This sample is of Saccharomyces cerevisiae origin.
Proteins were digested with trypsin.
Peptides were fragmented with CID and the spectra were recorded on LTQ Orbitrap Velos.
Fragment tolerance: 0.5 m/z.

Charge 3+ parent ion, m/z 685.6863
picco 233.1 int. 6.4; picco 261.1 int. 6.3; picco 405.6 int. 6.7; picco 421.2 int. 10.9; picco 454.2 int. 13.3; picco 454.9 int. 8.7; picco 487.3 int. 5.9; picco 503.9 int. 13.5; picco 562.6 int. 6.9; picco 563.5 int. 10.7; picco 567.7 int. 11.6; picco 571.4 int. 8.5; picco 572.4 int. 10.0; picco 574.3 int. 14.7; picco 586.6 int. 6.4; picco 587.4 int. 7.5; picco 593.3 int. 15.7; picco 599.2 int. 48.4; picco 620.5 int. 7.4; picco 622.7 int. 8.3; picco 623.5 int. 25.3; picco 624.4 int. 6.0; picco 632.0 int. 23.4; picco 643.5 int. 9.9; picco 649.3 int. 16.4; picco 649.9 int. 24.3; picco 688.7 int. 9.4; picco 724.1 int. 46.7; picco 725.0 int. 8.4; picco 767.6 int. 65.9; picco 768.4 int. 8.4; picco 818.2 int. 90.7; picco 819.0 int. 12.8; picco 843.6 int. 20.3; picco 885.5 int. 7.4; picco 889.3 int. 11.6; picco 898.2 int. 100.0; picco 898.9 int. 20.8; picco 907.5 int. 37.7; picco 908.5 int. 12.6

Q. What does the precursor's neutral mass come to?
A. A neutral mass of 2054.037 Da follows from (m/z − 1.00728) × 3.

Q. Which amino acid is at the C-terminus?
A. R (arginine).

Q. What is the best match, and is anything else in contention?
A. FLC[Carbamidomethyl]TSAIQQVPHVSPTNR (0.99)

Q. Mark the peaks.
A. a2 (233.1), b2 (261.1), y7++ (405.6), b3 (421.2), y8++ (454.2), y4 (487.3), y9++ (503.9), y10++ (567.7), y5 (574.3), y16+++ (599.2), y11++ (632.0), y12++ (688.7), y13++ (724.1), y14++ (767.6), y15++ (818.2), y16++ (898.2), y8 (907.5), y8 isotope (908.5)

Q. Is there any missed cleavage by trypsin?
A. Count: 0.

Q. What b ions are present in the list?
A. b2 and b3.

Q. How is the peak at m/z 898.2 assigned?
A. The peak at m/z 898.2 belongs to y16++, i.e. the last 16 residues (CTSAIQQVPHVSPTNR), charge 2+.